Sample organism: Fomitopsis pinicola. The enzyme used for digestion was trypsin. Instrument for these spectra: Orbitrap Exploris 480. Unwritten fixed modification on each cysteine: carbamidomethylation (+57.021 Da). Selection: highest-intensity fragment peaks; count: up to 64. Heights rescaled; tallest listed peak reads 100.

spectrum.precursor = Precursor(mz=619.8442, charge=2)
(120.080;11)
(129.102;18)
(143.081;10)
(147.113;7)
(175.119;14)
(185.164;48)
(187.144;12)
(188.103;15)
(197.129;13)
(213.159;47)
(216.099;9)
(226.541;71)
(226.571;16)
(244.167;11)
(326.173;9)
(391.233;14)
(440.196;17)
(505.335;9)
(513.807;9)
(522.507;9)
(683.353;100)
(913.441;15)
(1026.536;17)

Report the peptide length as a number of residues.
11 amino acid residues.

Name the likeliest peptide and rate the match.
* VLLTEPPMNPK	99%

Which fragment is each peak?
y1-H2O 129.102 | y1 147.113 | a2 185.164 | b2 213.159 | y2 244.167 | int. PPMN 440.196 | y6 683.353 | y8 913.441 | y9 1026.536